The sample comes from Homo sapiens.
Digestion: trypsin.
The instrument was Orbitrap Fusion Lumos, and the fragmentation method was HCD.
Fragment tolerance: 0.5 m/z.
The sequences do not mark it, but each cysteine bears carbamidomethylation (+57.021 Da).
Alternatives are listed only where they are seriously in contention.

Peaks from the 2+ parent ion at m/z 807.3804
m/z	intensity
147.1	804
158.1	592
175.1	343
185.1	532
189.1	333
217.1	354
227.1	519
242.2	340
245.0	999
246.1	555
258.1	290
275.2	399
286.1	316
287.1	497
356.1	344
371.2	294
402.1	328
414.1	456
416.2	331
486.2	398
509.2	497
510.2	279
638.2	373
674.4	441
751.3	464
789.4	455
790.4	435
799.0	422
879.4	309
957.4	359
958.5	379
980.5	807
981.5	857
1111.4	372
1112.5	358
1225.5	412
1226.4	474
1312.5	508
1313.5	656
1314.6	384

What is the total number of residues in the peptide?
Residue count: 15.

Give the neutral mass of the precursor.
First m/z − 1.00728, then × 2: 1612.746 Da.

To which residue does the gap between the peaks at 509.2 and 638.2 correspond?
The two peaks differ by 129.0; this matches glutamate (E), residue mass 129.0.

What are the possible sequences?
  MGISNMTQLESSTSK [high]

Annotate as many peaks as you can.
147.1 (y1), 189.1 (b2), 371.2 (b4-18), 486.2 (b5-17), 509.2 (y5), 638.2 (y6), 751.3 (y7), 879.4 (y8), 980.5 (y9), 1111.4 (y10), 1225.5 (y11), 1312.5 (y12)

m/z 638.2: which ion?
m/z 638.2 is y6: the last 6 residues (ESSTSK), charge 1+.

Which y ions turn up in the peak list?
y1, y5, y6, y7, y8, y9, y10, y11 and y12.

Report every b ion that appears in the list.
b2.